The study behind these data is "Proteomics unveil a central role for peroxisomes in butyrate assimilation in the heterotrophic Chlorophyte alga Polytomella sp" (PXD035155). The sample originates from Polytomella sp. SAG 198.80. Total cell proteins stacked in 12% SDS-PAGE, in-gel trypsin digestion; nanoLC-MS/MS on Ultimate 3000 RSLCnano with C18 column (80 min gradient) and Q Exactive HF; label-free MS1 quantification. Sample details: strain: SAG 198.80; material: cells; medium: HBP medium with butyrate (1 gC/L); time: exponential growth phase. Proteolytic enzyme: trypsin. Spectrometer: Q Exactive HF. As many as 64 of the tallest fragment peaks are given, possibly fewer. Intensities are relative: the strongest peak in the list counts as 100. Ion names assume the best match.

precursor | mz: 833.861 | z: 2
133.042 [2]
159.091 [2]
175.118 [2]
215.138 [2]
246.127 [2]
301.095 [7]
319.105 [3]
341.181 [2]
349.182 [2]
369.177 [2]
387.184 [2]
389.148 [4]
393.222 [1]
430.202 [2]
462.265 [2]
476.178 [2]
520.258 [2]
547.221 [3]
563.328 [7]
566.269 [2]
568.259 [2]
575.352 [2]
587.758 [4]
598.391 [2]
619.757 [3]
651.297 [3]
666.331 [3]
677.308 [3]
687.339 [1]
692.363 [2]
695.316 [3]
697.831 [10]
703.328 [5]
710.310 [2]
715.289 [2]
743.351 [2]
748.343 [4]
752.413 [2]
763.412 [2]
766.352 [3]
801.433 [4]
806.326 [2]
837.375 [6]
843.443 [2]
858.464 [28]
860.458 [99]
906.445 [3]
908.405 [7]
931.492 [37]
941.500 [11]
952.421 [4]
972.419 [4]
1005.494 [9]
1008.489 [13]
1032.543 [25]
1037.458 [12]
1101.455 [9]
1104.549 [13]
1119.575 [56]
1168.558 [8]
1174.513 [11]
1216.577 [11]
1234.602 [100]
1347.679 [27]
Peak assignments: 159.091 is imm(W), 215.138 is a2, 387.184 is y3-18, 566.269 is b4, 568.259 is y4, 587.758 is y9-64^2, 619.757 is y9^2, 651.297 is y5-64, 677.308 is b5-18, 695.316 is b5, 715.289 is y5, 748.343 is b6-18, 766.352 is b6, 837.375 is y6-64, 908.405 is y7-64, 952.421 is b7, 972.419 is y7, 1037.458 is y8-64, 1101.455 is y8, 1174.513 is y9-64
Proposed peptide: ELWHEAWM[Oxidation]YEEK
Probability: 0.90
PTMs: oxidation on M8 | Calculated mass: 1665.7133 Da | Matched intensity: 14% | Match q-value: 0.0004 | Neutral mass: 1665.707 Da | Stretches of unproven order: E1-W3, Y9-K12